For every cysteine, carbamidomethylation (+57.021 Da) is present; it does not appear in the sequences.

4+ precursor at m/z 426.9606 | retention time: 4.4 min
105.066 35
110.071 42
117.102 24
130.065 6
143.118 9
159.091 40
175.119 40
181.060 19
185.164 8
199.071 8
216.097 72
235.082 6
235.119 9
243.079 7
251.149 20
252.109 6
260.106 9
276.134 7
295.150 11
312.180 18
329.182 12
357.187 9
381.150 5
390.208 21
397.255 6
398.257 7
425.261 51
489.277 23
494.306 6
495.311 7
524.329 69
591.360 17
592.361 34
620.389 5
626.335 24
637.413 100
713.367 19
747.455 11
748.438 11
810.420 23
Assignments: 110.071 imm. H; 159.091 imm. W; 175.119 y(1); 357.187 y(6)++; 381.150 NHE internal; 390.208 y(3); 489.277 y(4); 626.335 y(5); 713.367 y(6); 810.420 y(7)
Top hit: INHESQWPSHVSQR
Assignment confidence: strong, 90%
PTMs: none
Mass error: +0.3 ppm
Explained intensity: 29%
Precursor neutral mass: 1703.813 Da

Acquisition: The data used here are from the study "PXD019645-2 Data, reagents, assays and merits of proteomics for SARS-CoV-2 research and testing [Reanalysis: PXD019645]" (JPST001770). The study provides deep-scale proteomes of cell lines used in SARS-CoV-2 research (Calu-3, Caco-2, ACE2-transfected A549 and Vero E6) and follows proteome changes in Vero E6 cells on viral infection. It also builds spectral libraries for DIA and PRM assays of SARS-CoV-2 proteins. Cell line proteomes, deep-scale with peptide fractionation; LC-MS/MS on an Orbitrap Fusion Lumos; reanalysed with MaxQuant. Proteolysis: trypsin. Instrument: Orbitrap Fusion Lumos.